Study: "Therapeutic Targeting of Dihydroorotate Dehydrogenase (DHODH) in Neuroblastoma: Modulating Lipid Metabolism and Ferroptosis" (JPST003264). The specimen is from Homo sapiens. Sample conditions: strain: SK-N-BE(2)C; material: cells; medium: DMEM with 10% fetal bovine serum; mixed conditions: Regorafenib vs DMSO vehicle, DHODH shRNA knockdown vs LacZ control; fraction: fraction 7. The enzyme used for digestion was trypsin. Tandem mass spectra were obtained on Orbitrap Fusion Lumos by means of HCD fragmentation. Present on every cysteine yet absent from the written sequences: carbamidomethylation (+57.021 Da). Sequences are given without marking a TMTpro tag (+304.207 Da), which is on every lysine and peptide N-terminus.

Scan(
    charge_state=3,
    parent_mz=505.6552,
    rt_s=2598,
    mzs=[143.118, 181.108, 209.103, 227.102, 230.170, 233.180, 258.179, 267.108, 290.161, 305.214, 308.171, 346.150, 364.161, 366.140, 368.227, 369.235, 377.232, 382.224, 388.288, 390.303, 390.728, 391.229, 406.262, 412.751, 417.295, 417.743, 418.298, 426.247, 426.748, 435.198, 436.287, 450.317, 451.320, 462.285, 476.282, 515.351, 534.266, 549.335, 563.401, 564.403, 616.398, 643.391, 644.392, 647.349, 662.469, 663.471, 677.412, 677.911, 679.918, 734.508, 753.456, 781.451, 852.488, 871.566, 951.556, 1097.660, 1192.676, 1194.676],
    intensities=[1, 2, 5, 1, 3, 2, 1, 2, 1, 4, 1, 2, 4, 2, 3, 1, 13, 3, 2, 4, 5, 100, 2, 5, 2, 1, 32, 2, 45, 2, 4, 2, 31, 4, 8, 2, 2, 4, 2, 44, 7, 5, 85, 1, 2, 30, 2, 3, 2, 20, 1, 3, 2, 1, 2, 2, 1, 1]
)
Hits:
1) LPEHAVLK [0.99]
Calculated mass: 1513.9477 Da; Share of listed intensity explained: 87%; Backbone bonds with an ion: 7 of 7; Protein match: Heterogeneous nuclear ribonucleoprotein U (HNRNPU, Q00839); Measured neutral mass: 1513.944 Da; Order not fixed by the main ion series: none
Annotation: internal-HA-CO = 181.108, internal-HA = 209.103, internal-PE = 227.102, internal-EH = 267.108, whole tag = 305.214, internal-HAV = 308.171, internal-PEH-H2O = 346.150, internal-PEH = 364.161, b4-H2O++ = 382.224, a1 = 390.303, b4++ = 391.229, b5-H2O++ = 417.743, b1 = 418.298, b5++ = 426.748, internal-PEHA = 435.198, y5++ = 436.287, y1 = 451.320, b6++ = 476.282, b2 = 515.351, internal-PEHAV = 534.266, y7++ = 549.335, y2 = 564.403, a3 = 616.398, b3 = 644.392, internal-PEHAVL = 647.349, y3 = 663.471, y4 = 734.508, a4 = 753.456, b4 = 781.451, b5 = 852.488, y5 = 871.566, b6 = 951.556, y7 = 1097.660